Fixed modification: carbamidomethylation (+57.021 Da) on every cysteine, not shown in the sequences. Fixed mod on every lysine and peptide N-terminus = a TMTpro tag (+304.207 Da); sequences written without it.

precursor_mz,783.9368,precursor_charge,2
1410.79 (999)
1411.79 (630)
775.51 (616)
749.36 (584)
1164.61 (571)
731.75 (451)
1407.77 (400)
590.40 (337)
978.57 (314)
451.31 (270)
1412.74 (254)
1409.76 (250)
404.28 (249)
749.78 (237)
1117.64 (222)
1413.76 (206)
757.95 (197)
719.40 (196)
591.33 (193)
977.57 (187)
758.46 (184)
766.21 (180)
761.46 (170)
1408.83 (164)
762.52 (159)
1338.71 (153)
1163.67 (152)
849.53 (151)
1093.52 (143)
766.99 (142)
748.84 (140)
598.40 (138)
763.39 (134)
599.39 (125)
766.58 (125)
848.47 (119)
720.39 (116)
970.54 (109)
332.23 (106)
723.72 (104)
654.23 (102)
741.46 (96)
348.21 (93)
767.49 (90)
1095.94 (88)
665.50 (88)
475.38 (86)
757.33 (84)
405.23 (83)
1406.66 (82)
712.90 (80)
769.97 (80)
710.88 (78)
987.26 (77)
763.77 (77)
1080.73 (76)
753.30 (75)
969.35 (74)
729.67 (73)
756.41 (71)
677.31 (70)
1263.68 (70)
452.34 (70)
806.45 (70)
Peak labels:
451.31  y1
598.40  y2
761.46  y3
848.47  y4
977.57  y5
1163.67  y7
404.28  b1
475.38  b2
590.40  b3
719.40  b4
806.45  b5
969.35  b6
405.23  b1 M+1
452.34  y1 M+1
720.39  b4 M+1
Proposed peptide: VADESYFK (prob. 99%)
Molecular formula: C60[13C]14H113N11[15N]4O21
Monoisotopic mass: 1565.8587 Da
Precursor mass error: +0.3 ppm
Bond coverage: 7 of 7
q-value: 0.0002
Taxon: Streptomyces formicae
Precursor neutral mass: 1565.859 Da

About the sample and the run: Species: Streptomyces formicae. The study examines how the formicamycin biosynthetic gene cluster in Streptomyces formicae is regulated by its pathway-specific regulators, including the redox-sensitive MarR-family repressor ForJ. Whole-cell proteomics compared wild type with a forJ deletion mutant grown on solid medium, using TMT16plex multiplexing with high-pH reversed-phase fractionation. Sample conditions: material: whole-cell biomass; medium: SFM agar; time: 5 days growth. The proteins had been digested by trypsin. Spectra were recorded on Orbitrap Eclipse using CID fragmentation. Fragments were measured at unit resolution, so match them within 0.5 m/z.